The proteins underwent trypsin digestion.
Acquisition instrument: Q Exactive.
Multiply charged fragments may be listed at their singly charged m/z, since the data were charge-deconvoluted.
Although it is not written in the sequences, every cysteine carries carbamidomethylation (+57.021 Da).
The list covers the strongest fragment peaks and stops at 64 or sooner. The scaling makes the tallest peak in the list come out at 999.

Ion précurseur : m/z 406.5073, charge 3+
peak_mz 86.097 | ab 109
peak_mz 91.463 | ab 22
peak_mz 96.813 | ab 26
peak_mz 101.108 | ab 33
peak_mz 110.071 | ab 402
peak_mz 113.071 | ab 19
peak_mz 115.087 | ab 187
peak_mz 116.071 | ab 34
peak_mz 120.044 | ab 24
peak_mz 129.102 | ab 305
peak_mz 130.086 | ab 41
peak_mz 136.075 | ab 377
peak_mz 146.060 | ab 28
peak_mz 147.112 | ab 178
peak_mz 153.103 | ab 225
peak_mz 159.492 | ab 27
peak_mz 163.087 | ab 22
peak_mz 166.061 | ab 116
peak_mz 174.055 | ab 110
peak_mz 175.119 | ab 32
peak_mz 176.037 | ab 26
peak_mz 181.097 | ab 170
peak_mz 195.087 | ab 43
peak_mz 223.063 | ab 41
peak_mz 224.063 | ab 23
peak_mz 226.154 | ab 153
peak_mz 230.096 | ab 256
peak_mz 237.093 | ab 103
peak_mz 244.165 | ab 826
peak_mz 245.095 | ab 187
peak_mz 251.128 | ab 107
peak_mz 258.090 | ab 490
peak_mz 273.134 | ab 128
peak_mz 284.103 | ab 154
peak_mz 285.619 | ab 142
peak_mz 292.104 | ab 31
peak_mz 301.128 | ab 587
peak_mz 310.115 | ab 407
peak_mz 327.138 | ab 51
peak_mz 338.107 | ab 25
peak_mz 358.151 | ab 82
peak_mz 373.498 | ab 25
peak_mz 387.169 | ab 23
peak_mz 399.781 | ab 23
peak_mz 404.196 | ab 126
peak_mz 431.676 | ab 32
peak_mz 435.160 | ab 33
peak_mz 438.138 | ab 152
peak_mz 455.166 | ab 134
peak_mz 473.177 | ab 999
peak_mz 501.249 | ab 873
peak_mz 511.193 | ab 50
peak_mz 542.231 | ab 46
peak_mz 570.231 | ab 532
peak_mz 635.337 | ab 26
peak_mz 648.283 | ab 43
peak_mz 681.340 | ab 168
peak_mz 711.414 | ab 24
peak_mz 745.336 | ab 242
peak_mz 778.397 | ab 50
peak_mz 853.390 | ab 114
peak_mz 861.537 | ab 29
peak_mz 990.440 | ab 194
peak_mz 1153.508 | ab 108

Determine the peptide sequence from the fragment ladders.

Given a precursor m/z of 406.5073 and a charge of 3+, the neutral mass equals 1216.500 Da.

Take water plus a proton (19.018) as the start and read the y series from the C-terminus:
y1 147.112: +128.094 = K
y2 244.165: +97.053 = P
y3 404.196: +160.031 = C(+57.02)
y4 501.249: +97.053 = P
y5 648.283: +147.034 = M(+15.99)
y6 745.336: +97.053 = P
MH+ - last y ion: 472.17 = residues left unassigned

The b ladder begins at 1.007 (a proton) and is read from the N-terminus:
b2 301.128: +300.121 = a gap that may be H + Y, or N + W (this step gives no order)
b3 358.151: +57.023 = G
b4 473.177: +115.026 = D
b5 570.231: +97.054 = P

That gives [300.121 Da]GDPM[Oxidation]PCPK; these steps do not settle the rest.

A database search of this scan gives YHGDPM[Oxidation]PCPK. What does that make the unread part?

YH accounts for the 300.121 gap (calc. 300.122).
The peptide's calculated mass is 1216.501 Da.

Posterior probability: 0.99
Peak annotations: 473.177 b4, 501.249 y4, 244.165 y2, 301.128 b2, 570.231 b5, 258.090 internal PC, 310.115 internal HGD, 110.071 immonium H, 136.075 immonium Y, 129.102 y1-H2O, 230.096 internal PC-CO, 745.336 y6, 990.440 y9-CH4SO, 245.095 internal PM[Oxidation], 147.112 y1, 681.340 y6-CH4SO, 226.154 y2-H2O, 285.619 b5^2+, 455.166 b4-H2O, 273.134 a2, 404.196 y3, 853.390 y8-CH4SO, 251.128 y4^2+, 237.093 b4^2+, 358.151 b3, 195.087 internal HG, 648.283 y5, 130.086 y1-NH3, 101.108 immonium K, 387.169 y3-NH3